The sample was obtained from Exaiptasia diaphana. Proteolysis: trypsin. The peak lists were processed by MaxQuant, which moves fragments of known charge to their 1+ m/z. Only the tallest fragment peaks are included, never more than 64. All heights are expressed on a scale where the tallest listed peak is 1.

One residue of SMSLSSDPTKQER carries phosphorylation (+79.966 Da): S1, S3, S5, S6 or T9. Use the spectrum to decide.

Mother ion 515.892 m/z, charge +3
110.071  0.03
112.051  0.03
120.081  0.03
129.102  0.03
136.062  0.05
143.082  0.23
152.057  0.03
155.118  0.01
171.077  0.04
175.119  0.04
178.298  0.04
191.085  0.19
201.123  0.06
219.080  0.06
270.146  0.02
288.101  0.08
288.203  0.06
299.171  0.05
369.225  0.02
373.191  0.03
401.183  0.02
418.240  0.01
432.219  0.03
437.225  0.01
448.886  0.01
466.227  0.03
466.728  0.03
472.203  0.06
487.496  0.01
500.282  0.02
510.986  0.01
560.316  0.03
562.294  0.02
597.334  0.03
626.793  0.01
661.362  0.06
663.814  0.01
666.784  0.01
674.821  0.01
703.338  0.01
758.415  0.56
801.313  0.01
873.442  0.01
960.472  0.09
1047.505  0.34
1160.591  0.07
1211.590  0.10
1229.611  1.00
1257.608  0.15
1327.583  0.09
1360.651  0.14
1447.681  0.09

For b(2) at 219.080 and y(11) at 1327.583, S3 gives a match and placement on S1 gives none. Placement on S3 fits y(9) at 1047.505 and y(10) at 1160.591; placement on S5 does not. Ion evidence (y(8) at 960.472, y(9) at 1047.505 and y(10) at 1160.591) fits S3, not S6. The answer is S3, corresponding to SMS(ph)LSSDPTKQER.

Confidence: 0.95
Interpreted peaks:
* 175.119 = y(1)
* 191.085 = a(2)
* 201.123 = int. LS
* 219.080 = b(2)
* 288.101 = b(3)-H3PO4
* 401.183 = b(4)-H3PO4
* 432.219 = y(3)
* 437.225 = y(7)²⁺
* 560.316 = y(4)
* 661.362 = y(5)
* 758.415 = y(6)
* 873.442 = y(7)
* 960.472 = y(8)
* 1047.505 = y(9)
* 1160.591 = y(10)
* 1229.611 = y(11)-H3PO4
* 1327.583 = y(11)
* 1360.651 = y(12)-H3PO4